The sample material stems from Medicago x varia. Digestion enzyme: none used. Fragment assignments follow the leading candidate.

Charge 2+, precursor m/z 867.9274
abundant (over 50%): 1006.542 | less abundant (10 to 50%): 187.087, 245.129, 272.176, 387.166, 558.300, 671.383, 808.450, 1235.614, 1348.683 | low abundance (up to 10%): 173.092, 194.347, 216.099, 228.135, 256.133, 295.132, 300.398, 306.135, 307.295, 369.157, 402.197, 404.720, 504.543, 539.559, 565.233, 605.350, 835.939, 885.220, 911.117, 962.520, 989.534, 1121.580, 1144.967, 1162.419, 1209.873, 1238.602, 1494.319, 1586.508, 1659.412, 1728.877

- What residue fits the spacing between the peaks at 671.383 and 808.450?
  The residue matching the gap of 137.067 is histidine (H), residue mass 137.059.

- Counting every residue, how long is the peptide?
  It contains 15 residues.

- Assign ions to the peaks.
  y4	402.197
y5	558.300
y6	671.383
y7	808.450
y7++	404.720
y9	1006.542
y10	1121.580
y11	1235.614
y12	1348.683
b3	387.166
b3-H2O	369.157
a2	173.092
int. LN	228.135
int. PTHIR	605.350

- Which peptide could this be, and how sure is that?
  EAWLNDPTHIRPSAQ, probability 99%

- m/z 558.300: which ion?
  Ion: y5. m/z: 558.300. Corresponds to the last 5 residues (RPSAQ), charge 1+.

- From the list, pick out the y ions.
  y4, y5, y6, y7, y9, y10, y11 and y12.

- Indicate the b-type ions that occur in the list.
  b3.

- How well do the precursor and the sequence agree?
  theoretical_mz=867.9315; error=-4.8 ppm.